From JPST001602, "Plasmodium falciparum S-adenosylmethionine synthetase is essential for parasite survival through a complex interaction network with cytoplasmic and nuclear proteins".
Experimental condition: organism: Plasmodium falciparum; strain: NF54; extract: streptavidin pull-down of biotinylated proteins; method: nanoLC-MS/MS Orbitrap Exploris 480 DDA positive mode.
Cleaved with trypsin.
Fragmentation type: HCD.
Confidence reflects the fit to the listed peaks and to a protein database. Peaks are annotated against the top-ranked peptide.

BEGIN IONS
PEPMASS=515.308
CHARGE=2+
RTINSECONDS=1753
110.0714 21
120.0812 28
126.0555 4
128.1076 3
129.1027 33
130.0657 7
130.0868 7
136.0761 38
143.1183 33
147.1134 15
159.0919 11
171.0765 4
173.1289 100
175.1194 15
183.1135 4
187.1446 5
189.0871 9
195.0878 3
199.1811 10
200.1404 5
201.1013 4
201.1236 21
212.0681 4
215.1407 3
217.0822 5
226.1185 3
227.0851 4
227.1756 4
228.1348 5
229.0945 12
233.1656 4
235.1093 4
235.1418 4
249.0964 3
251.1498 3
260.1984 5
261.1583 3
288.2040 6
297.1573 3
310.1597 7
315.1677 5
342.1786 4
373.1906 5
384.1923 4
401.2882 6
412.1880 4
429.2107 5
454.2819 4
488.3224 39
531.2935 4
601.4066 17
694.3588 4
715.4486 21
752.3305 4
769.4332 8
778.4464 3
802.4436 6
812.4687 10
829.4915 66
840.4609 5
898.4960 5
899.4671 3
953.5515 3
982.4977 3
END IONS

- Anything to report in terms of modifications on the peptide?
  No.

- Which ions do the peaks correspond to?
  173.13: a2 | 175.12: y1 | 183.11: b2-H2O | 199.18: internal LL-CO | 200.14: internal IN-CO | 201.12: b2 | 227.18: internal LL | 228.13: internal IN | 229.09: internal NN | 288.20: y2 | 297.16: b3-H2O | 315.17: b3 | 342.18: internal INN | 401.29: y3 | 412.19: b4-NH3 | 429.21: b4 | 488.32: y4 | 601.41: y5 | 715.45: y6 | 812.47: y7-NH3 | 829.49: y7

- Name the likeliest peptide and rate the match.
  {"SINNISLLR": "confident"}

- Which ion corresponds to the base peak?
  It is a2 at m/z 173.1289: the first 2 residues (SI), charge 1+, minus CO.

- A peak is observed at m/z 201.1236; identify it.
  The peak at m/z 201.1236 belongs to b2, i.e. the first 2 residues (SI), charge 1+.

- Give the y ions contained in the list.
  y1, y2, y3, y4, y5, y6 and y7.